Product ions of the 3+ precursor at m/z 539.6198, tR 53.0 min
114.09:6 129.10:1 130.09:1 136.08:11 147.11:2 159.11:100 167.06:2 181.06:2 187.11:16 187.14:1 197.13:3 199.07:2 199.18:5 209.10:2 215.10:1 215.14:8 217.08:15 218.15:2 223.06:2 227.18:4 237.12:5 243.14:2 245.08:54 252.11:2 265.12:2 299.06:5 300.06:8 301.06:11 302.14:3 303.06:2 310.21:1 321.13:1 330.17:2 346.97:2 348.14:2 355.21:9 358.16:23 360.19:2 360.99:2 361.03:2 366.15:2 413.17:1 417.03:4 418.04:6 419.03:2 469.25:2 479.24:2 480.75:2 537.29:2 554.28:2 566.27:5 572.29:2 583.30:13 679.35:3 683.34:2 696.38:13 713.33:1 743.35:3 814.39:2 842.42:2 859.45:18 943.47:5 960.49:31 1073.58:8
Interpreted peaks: 147.11 y1 +K, 218.15 y2 +A, 355.21 y3 +H, 469.25 y4 +N, 583.30 y5 +N, 696.38 y6 +I, 859.45 y7 +Y, 960.49 y8 +T, 480.75 y8++, 1073.58 y9 +L, 537.29 y9++, 187.11 b2 +SV, 302.14 b3 +D, 129.10 y1-H2O, 130.09 y1-NH3, 566.27 y5-NH3, 679.35 y6-NH3, 842.42 y7-NH3, 943.47 y8-NH3, 413.17 b4-H2O, 159.11 a2, 187.14 internal LT-CO, 197.13 internal LT-H2O, 199.18 internal LL-CO, 209.10 internal HA, 215.10 internal VD, 215.14 internal LT, 217.08 internal DE-CO, 227.18 internal LL, 237.12 internal TY-CO, 243.14 internal EL, 245.08 internal DE, 252.11 internal NH, 265.12 internal TY, 358.16 internal DEL, 366.15 internal NNH, 479.24 internal INNH, 136.08 Y immonium
Peptide candidates: {"SVDELLTYINNHAK": "99%"}
PTMs: none
Calculated monoisotopic mass: 1615.8206 Da
Mass error: +10.5 ppm
Share of listed intensity explained: 83%
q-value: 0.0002
Protein's organism: Dictyostelium discoideum

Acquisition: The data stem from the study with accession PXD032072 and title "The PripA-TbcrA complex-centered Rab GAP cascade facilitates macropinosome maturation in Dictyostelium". The sample analysed here came from Dictyostelium discoideum. Digestion was done with trypsin. The measurements used Q Exactive as the mass spectrometer and HCD for fragmentation.